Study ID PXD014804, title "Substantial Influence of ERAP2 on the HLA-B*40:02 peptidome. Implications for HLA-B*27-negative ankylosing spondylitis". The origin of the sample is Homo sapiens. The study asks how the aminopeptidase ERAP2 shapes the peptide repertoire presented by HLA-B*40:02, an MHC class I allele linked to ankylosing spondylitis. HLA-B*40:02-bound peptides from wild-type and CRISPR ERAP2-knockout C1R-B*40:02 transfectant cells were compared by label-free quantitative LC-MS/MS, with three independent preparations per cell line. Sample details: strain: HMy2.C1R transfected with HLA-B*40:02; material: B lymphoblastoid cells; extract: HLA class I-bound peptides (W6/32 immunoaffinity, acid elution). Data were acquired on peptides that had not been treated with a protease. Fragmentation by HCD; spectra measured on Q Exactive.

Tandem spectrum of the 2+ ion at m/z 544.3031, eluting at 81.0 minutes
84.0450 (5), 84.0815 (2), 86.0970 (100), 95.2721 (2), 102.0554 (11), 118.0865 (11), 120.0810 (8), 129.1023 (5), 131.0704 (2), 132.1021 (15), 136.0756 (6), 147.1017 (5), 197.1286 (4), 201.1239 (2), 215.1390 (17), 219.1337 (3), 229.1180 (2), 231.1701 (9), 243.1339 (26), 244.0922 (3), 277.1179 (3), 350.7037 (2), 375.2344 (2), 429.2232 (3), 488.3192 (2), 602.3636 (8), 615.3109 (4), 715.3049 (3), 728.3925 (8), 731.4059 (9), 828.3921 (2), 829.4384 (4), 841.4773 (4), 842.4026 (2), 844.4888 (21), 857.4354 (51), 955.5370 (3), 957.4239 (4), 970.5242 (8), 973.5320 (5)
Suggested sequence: SERELLEIV [very high, 99%]
Error: -0.4 ppm
Cleavages seen: 4 of 8
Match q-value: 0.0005
Species: Homo sapiens
Fragment ions: [(86.10, "imm. L/I"), (857.44, "b7"), (118.09, "y1"), (102.06, "imm. E"), (231.17, "y2"), (970.52, "b8"), (728.39, "b6"), (84.05, "imm. E-H2O"), (829.44, "a7"), (615.31, "b5"), (429.22, "b7²⁺")]
Looks chimeric with: LELENLRSL (2+, m/z 543.81): y1 132.10, y2 219.13, b2 243.13, y3 375.23, y4 488.32, y5 602.36, y6 731.41, y7 844.49, y8 973.53